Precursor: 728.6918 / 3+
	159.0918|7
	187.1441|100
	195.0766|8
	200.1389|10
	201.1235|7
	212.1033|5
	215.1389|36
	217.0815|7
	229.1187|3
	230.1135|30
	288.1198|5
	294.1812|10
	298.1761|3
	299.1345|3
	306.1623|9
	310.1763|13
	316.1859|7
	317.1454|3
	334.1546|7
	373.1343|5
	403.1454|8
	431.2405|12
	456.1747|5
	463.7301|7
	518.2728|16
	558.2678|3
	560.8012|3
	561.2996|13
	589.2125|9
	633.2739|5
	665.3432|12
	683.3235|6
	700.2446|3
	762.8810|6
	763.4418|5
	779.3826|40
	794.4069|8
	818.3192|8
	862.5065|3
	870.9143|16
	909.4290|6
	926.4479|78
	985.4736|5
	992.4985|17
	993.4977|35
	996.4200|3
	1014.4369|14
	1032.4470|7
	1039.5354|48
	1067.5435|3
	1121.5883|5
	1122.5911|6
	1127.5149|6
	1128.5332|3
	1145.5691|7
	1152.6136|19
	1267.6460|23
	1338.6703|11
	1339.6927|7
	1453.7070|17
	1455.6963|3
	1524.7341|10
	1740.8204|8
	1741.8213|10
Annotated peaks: a2 = 187.1441; int DI-CO = 201.1235; int TQ-H2O = 212.1033; b2 = 215.1389; int SE = 217.0815; int DI = 229.1187; int TQ = 230.1135; int SEA = 288.1198; y2 = 294.1812; b3-H2O = 298.1761; int TQS-H2O = 299.1345; b3 = 316.1859; int TQS = 317.1454; int ADAD = 373.1343; int SEAD = 403.1454; y3 = 431.2405; y7++ = 463.7301; y4 = 518.2728; y5 = 665.3432; y13++ = 762.8810; y6 = 779.3826; y15++ = 870.9143; y7-NH3 = 909.4290; y7 = 926.4479; y17++ = 985.4736; b10-H2O = 1014.4369; b10 = 1032.4470; y8 = 1039.5354; b11-H2O = 1127.5149; y9 = 1152.6136; y10 = 1267.6460; y11 = 1338.6703; y12 = 1453.7070; y13 = 1524.7341; y15 = 1740.8204; y15 isotope = 1741.8213
Interpretation: TLTQSEADADILFNFSHFK 99%
Formula: C99H146N24O32; Calculated mass: 2183.0535 Da; Share of listed intensity explained: 74%; Backbone bonds with an ion: 15 of 18; Residues whose order the peaks leave open: T1-L2, S5-E6, F18-K19

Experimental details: Sampled organism(s): Homo sapiens. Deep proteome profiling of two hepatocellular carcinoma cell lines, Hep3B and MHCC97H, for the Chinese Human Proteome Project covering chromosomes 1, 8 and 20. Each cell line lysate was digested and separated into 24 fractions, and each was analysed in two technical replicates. Sample conditions: run type: fraction series; strain: Hep3B; material: cells; health: hepatocellular carcinoma; method: Q Exactive, data-dependent LC-MS/MS; fraction: fraction 11. Fragmentation type: HCD.